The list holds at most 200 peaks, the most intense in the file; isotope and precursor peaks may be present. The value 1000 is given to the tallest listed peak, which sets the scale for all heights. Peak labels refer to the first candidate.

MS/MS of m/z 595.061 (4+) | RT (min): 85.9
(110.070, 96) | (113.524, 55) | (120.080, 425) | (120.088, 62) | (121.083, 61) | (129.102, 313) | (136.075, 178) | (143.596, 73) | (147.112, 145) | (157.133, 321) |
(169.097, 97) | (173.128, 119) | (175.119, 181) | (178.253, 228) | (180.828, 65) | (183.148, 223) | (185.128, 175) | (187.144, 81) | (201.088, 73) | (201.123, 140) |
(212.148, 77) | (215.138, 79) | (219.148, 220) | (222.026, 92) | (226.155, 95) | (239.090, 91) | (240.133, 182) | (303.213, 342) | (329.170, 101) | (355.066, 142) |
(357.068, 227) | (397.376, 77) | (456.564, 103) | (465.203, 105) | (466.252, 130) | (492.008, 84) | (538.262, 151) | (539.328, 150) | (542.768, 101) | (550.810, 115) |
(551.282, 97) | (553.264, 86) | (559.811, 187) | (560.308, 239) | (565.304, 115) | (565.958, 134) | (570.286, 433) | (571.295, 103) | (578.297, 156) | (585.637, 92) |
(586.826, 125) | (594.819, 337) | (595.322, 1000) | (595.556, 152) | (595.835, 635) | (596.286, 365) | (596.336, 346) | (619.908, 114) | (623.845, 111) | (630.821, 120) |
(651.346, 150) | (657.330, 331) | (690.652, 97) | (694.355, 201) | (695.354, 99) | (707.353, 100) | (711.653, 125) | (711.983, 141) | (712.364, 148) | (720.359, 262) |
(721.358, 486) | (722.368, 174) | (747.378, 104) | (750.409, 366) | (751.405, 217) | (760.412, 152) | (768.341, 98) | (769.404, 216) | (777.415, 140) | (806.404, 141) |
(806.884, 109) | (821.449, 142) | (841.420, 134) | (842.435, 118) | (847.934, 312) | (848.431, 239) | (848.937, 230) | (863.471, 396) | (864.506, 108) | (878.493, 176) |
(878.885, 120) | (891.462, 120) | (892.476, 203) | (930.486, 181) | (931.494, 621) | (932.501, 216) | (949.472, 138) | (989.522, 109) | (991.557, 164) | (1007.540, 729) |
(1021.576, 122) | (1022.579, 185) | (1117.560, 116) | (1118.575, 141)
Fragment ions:
y1 +R	175.119
y2 +K	303.213
y4 +FD	565.304
y5 +E	694.355
y6 +F	841.420
y8 +YL	1117.560
y13(2+)	847.934
b2 +KP	226.155
b5 +TNE	570.286
b11(2+)	630.821
b12(2+) +Y	712.364
b14(2+) +LF	842.435
y2-17(2+)	143.596
b5-17	553.264
b8-18	863.471
immonium H	110.070
immonium F	120.080
immonium Y	136.075
immonium F isotope	121.083
y5 isotope	695.354
y13(2+) isotope	848.431
y13(2+) 2nd isotope	848.937
Peptide candidates:
#1 KPTNEIPTEHIYLFEFDKR	firm, 99%
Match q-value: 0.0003

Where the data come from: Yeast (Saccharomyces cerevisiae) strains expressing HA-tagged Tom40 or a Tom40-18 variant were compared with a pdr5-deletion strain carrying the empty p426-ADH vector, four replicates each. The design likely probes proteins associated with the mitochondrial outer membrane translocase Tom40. Conditions of this sample: organism: Saccharomyces cerevisiae. enzyme=trypsin. These are HCD spectra.